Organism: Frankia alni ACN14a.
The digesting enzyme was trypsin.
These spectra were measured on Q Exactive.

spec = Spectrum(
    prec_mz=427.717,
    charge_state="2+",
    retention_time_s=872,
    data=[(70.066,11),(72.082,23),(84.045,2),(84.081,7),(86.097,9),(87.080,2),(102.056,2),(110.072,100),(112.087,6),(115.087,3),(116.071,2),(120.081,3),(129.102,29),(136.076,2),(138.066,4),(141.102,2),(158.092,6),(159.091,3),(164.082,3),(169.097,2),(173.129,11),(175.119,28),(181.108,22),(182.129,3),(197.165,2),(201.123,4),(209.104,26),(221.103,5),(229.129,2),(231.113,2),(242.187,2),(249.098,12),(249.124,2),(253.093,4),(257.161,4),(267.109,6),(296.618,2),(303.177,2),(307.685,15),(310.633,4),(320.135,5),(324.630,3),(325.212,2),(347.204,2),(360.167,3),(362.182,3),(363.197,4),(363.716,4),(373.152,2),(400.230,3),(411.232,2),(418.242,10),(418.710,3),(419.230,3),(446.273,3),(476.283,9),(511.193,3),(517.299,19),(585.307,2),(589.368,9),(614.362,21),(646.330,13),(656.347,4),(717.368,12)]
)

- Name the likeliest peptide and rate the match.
  HAEGWVR
Confidence in the match: 95%

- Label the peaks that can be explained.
  110.072 immonium H
175.119 y1
209.104 b2
72.082 immonium V
181.108 a2
646.330 y5
717.368 y6
158.092 y1-17
112.087 immonium R-17
320.135 b3-18
257.161 y2-17
159.091 immonium W
418.710 precursor-18^2
102.056 immonium E
84.045 immonium E-18
373.152 int(EGW)

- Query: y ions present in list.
  y1, y5 and y6.

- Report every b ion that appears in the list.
  b2.

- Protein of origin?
  Cyclic dehypoxanthine futalosine synthase (mqnC, Q0RRX5), residues 86 to 92.